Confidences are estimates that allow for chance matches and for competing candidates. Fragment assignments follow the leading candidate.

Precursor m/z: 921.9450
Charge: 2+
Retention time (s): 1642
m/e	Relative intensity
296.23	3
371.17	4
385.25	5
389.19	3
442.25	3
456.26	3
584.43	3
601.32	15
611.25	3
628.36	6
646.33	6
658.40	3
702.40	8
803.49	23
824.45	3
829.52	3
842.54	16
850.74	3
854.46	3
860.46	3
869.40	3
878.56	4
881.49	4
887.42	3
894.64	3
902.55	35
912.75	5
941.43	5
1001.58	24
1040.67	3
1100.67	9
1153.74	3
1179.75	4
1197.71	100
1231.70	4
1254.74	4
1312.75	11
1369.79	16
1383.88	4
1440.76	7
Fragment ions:
601.32 y6
702.40 y7
803.49 y8
902.55 y9
1001.58 y10
1100.67 y11
1197.71 y12
1312.75 y13
1383.88 y14
389.19 b3
646.33 b6
842.54 b8
941.43 b9
1040.67 b10
584.43 y6-NH3
1179.75 y12-H2O
371.17 b3-H2O
442.25 b4-H2O
628.36 b6-H2O
824.45 b8-H2O
Best candidate: (+57.02)-ESDAADPVVVTTPNASGR (0.25) / ESD(+57.02)AADPVVVTTPNASGR (0.20) / E(+57.02)SDAADPVVVTTPNASGR (0.15) / ESDAAD(+57.02)PVVVTTPNASGR (0.15)
Observed mass: 1841.875 Da

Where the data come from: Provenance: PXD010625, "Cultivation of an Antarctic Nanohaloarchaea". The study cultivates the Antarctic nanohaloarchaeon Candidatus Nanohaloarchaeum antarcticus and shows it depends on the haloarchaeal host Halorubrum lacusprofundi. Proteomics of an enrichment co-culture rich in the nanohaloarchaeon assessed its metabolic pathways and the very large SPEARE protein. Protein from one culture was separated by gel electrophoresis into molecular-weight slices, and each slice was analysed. Sample conditions: run type: fraction series; organism: Candidatus Nanohaloarchaeum antarcticus with Halorubrum lacusprofundi (enrichment co-culture); material: cells (whole cell protein extract); extract: SDS-PAGE gel slice, in-gel trypsin digest; fraction: gel slice 52-95 kDa. The protease here was trypsin. Acquisition was done on Orbitrap Fusion Lumos. MS2 resolution: low (0.5 m/z tolerance).